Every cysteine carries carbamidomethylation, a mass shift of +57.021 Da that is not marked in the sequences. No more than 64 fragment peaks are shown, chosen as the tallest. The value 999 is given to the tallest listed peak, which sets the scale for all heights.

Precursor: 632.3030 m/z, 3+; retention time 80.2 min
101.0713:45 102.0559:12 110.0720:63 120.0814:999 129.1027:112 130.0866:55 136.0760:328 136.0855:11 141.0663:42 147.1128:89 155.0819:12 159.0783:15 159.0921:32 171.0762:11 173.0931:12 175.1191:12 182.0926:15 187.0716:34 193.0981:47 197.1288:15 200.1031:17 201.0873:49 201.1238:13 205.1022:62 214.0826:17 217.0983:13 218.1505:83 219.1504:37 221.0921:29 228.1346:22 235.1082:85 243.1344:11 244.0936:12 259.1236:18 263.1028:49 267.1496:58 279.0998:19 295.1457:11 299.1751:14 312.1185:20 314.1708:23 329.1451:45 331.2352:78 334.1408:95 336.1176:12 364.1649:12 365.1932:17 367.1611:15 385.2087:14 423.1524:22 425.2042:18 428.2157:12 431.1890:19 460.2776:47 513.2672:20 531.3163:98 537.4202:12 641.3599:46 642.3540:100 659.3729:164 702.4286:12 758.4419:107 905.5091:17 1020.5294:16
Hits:
* ADFFSSGYDFVQAELAK [99%]
PTMs: none
Formula: C88H123N19O28
Precursor error: +4.6 ppm
Share of listed intensity explained: 86%
Cleavages seen: 11 of 16
Precursor neutral mass: 1893.887 Da
Peak identities: 101.0713 is imm. Q | 102.0559 is imm. E | 120.0814 is imm. F | 129.1027 is y1-H2O | 130.0866 is y1-NH3 | 136.0760 is imm. Y | 147.1128 is y1 | 159.0783 is a2 | 173.0931 is int. AE-CO | 187.0716 is b2 | 193.0981 is int. GY-CO | 200.1031 is int. QA | 201.0873 is int. AE | 201.1238 is y2-NH3 | 217.0983 is int. FS-H2O | 218.1505 is y2 | 221.0921 is int. GY | 228.1346 is int. VQ | 235.1082 is int. FS | 243.1344 is int. EL | 263.1028 is int. DF | 267.1496 is int. FF-CO | 279.0998 is int. YD | 295.1457 is int. FF | 314.1708 is int. AEL | 329.1451 is int. QAE | 331.2352 is y3 | 334.1408 is b3 | 336.1176 is int. GYD | 385.2087 is int. AELA | 423.1524 is int. SGYD | 428.2157 is int. VQAE | 460.2776 is y4 | 531.3163 is y5 | 641.3599 is y6-H2O | 642.3540 is y6-NH3 | 659.3729 is y6 | 758.4419 is y7 | 905.5091 is y8 | 1020.5294 is y9

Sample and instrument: Conditions of this sample: material: cell pellet. enzyme=trypsin. Mass spectrometer used: Q Exactive.